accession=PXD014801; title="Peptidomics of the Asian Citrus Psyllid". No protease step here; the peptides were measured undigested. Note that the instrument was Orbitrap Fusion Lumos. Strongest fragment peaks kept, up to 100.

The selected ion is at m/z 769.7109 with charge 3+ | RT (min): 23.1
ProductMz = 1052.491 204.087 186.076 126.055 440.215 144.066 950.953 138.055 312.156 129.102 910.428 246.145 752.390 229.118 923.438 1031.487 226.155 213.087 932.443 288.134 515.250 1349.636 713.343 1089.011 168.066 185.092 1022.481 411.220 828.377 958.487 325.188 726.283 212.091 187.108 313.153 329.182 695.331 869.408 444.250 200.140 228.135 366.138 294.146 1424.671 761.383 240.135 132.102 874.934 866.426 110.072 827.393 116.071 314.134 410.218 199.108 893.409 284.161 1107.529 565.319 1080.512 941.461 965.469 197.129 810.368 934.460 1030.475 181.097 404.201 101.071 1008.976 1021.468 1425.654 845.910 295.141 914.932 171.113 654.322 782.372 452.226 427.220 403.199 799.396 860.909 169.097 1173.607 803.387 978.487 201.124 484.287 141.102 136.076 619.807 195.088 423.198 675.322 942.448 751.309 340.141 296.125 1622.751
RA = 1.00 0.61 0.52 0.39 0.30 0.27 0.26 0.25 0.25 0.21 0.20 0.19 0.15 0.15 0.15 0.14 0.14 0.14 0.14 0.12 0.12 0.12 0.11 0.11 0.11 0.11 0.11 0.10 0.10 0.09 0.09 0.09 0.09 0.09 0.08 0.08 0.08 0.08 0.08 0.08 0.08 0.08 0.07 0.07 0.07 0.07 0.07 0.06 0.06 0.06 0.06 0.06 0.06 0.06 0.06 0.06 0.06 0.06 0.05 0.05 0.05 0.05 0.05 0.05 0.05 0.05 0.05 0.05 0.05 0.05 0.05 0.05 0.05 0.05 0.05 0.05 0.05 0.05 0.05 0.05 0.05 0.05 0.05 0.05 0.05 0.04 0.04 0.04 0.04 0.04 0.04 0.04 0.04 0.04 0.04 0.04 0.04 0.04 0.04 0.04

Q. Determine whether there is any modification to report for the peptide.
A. Nope.

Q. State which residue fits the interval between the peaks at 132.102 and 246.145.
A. Between the peaks lies a gap of 114.043, matching asparagine (N), for which the residue mass is 114.043.

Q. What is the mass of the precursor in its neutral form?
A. Computed: 2306.111 Da. Method: (m/z − 1.00728) × 3.

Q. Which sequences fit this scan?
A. DPVQPKSPEENQPKDSSPTNI (confident)

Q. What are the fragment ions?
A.
101.071: Q immonium
132.102: y1
185.092: a2
213.087: b2
228.135: y2-18
229.118: y2-17
246.145: y2
284.161: a3
294.146: b3-18
295.141: internal PTN-18
296.125: internal SPE-18
312.156: b3
313.153: internal PTN
314.134: internal SPE
325.188: internal PVQ
329.182: y3-18
427.220: y4-17
440.215: b4
444.250: y4
515.250: internal PKDSS
675.322: b12^2
752.390: b7
923.438: b17-18^2
932.443: b17^2
934.460: y17^2
941.461: y9-17
958.487: y9
978.487: b9
1022.481: b19-18^2
1031.487: b19^2
1107.529: b10
1349.636: b12

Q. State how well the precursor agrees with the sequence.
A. The error is +3.6 ppm, given a calculated m/z of 769.7082.

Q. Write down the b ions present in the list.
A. b2, b3, b4, b7, b9, b10, b12, b17 and b19.

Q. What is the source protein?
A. OPA3-like protein CG13603 (LOC103516403, A0A1S3DEU5), residues 166 to 186.